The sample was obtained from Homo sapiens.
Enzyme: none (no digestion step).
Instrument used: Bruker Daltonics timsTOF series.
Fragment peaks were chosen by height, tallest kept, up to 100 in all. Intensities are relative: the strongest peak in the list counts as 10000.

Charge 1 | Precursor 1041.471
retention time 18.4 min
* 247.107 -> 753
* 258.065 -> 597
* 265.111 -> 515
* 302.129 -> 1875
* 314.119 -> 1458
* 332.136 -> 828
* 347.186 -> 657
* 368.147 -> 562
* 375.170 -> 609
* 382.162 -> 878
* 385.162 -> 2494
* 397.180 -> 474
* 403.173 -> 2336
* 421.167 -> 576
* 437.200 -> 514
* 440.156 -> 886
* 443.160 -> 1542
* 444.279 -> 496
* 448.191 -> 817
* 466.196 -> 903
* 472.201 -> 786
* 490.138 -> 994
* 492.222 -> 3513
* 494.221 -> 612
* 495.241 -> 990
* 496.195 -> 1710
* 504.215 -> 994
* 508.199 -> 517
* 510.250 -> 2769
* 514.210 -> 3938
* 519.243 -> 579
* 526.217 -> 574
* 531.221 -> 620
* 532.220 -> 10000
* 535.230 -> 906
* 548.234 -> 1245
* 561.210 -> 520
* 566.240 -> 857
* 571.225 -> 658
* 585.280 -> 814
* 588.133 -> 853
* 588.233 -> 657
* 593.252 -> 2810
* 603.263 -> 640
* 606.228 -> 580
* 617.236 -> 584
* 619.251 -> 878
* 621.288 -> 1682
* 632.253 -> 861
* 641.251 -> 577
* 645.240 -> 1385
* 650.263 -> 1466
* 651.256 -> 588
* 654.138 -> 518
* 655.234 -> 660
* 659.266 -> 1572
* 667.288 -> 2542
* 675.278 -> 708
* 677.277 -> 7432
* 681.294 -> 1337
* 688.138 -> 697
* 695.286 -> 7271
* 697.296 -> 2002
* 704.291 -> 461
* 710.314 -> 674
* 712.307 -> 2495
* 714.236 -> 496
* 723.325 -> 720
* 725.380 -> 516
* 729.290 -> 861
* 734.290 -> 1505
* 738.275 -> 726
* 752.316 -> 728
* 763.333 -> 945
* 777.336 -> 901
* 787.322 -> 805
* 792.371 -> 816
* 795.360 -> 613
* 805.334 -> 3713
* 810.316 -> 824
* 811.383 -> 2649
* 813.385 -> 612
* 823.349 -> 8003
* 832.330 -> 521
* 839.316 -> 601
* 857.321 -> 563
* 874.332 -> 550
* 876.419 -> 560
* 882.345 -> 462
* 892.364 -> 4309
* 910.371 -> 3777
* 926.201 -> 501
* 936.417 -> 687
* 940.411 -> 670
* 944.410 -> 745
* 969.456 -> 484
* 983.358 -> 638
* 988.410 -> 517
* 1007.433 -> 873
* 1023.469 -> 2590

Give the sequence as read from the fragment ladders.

At charge 1+, a precursor m/z of 1041.471 gives a neutral mass of 1040.464 Da.

y-ion ladder, read starting at the C-terminus, from H2O plus a proton (19.018):
y 347.186: +328.168 = a gap that this step does not resolve
y 510.250: +163.064 = Y
y 710.314: +200.064 = a gap (could be A + E, or C + P, in either order)
y 940.411: +230.097 = a gap (could be E + T, or M + V, in either order)
From the last y ion up to MH+: 101.06 = T

We read the b series from the N-terminus, starting from a proton (1.007):
b 332.136: +331.129 = a gap that this step does not resolve
b 403.173: +71.037 = A
b 532.220: +129.047 = E
b 695.286: +163.066 = Y
b 823.349: +128.063 = Q
b 910.371: +87.022 = S
End of the b ladder to MH+ - H2O: 113.09 = L/I

What the steps support is T[230.097 Da]AEYQSL; they leave the rest open. L = Leu or Ile.

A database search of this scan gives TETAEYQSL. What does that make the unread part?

The gap of 230.097 is ET, calculated 230.090.
Whole peptide: calculated 1040.466 Da, measured 1040.464.

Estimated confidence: 0.99
Assignments: 302.129 (ETA internal) | 332.136 (b_3+) | 347.186 (y_3+) | 385.162 (b_4-H2O+) | 403.173 (b_4+) | 421.167 (EYQ internal) | 492.222 (y_4-H2O+) | 508.199 (EYQS internal) | 510.250 (y_4+) | 514.210 (b_5-H2O+) | 532.220 (b_5+) | 621.288 (y_5-H2O+) | 667.288 (a_6+) | 677.277 (b_6-H2O+) | 695.286 (b_6+) | 710.314 (y_6+) | 805.334 (b_7-H2O+) | 811.383 (y_7+) | 823.349 (b_7+) | 892.364 (b_8-H2O+) | 910.371 (b_8+) | 940.411 (y_8+) | 1023.469 (precursor-H2O+)